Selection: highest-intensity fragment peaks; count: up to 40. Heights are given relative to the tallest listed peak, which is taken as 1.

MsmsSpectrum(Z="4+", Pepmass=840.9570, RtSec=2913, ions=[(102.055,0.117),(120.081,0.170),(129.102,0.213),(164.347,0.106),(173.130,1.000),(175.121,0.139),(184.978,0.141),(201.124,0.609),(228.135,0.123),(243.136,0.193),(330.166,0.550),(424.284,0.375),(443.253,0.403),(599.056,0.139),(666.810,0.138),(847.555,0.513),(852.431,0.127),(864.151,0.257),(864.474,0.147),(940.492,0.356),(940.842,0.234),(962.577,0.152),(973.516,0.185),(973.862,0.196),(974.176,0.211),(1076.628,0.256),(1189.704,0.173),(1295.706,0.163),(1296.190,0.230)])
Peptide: SIELVTEGGETELDKTVIEQLNDPLVHLLR
How sure: 90%
Mods: none
Elemental formula: C147H246N38O51
Share of listed intensity explained: 68%
Cleavages seen: 9 of 29
Stretches of unproven order: S1-I2, T6-Q20, P24-L29
Marked peaks:
175.121  y1 +R
847.555  y7
424.284  y7^2
962.577  y8 +D
1076.628  y9 +N
1189.704  y10 +L
940.492  y25^3
973.516  y26^3 +V
201.124  b2 +SI
330.166  b3 +E
443.253  b4 +L
173.130  a2
228.135  int LN
243.136  int IE
102.055  E immonium

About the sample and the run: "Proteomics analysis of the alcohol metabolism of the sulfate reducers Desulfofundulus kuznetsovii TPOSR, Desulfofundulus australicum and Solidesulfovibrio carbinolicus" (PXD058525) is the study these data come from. Sample details: material: cells; genotype: wild type; treatment: electron donor: methanol; dose: 20 mM; medium: sulfate basal medium with cobalt and vitamin B12; time: mid-exponential phase. Proteins were digested with trypsin. Precursors were fragmented using HCD; instrument: Orbitrap Exploris 480.